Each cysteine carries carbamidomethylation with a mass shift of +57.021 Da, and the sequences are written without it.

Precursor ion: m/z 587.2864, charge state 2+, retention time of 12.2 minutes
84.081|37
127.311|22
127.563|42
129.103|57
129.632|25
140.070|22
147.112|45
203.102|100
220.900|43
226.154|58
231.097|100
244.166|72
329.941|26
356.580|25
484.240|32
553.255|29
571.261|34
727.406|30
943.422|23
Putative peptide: TEESPKEEPK (probable)
Mods: none | Monoisotopic mass: 1172.5561 Da | Share of listed intensity explained: 65% | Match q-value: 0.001 | Protein match: Zinc metalloprotease ZmpB (zmpB, Q9L7Q2) | Protein positions: 210-219 | Organism: Streptococcus pneumoniae
Peak identities: 147.112 [y1+]; 244.166 [y2+]; 727.406 [y6+]; 231.097 [b2+]; 129.103 [y1-H2O+]; 226.154 [y2-H2O+]; 484.240 [y4-H2O+]; 203.102 [a2+]; 84.081 [immonium K-NH3]

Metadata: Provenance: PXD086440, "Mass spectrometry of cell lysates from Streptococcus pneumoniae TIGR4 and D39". Species listed for the study: Streptococcus pneumoniae TIGR4 and Streptococcus pneumoniae D39. The peptides come from proteins digested with trypsin. The mass spectrometer used for acquisition was Q Exactive HF.